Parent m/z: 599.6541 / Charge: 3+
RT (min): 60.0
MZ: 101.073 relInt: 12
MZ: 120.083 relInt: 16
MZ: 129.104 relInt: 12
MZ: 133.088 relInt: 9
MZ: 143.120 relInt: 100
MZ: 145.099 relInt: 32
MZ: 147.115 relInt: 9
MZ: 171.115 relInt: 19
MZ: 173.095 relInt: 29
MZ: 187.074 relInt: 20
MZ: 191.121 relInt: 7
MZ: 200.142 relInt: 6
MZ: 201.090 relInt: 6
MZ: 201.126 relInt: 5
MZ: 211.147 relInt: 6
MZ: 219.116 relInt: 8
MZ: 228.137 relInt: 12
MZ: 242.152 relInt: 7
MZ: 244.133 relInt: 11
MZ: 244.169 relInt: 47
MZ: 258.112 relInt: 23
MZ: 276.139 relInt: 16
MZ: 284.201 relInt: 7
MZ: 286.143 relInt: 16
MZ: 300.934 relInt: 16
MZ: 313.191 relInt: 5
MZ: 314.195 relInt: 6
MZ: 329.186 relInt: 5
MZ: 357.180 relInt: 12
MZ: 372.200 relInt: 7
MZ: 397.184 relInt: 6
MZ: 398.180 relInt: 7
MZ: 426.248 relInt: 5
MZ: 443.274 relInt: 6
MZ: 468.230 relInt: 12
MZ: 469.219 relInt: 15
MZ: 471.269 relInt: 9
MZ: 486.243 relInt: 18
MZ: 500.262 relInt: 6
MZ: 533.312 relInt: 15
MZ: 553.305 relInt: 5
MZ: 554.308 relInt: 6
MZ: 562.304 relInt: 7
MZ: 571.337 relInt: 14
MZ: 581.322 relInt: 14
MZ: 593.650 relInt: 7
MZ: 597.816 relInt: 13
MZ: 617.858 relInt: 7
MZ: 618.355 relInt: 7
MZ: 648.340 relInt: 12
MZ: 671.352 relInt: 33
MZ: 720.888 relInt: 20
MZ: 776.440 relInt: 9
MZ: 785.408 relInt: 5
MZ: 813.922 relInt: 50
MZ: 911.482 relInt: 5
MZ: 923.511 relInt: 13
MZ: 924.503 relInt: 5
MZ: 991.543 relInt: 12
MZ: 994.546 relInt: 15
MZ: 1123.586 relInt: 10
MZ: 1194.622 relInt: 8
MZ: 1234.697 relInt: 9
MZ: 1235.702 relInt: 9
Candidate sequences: {"GIGEVFAEAFKDSGITR": "99%"}
PTMs: none
Molecular formula: C80H125N21O26
Monoisotopic mass: 1795.9105 Da
Precursor mass error: +16.7 ppm
Intensity explained: 55%
Backbone bonds with an ion: 11 of 16
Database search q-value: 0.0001
Organism: Brochothrix thermosphacta
Neutral mass: 1795.940 Da
Residues whose order the peaks leave open: G1-I2, S13-R17
Marked peaks:
143.120: a2
813.922: y15^2+
671.352: y12^2+
173.095: int. AE-28
720.888: y13^2+
187.074: int. GE
171.115: b2
286.143: int. GEV
120.083: imm. F
994.546: y9
533.312: y5
923.511: y8
597.816: y11^2+
648.340: y6
357.180: b4
228.137: b3
244.133: int. KD
1123.586: y10
776.440: y7
219.116: int. FA
1194.622: y11
593.650: prec-18^3+
562.304: y10^2+
191.121: int. FA-28
200.142: a3
201.090: int. AE
785.408: y14^2+
329.186: a4

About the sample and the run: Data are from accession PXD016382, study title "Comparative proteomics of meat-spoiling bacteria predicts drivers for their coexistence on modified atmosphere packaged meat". The sample: material: bacterial cells; medium: meat simulation medium; time: exponential growth phase. Cleaved with trypsin. Data were collected with HCD fragmentation on Q Exactive HF-X.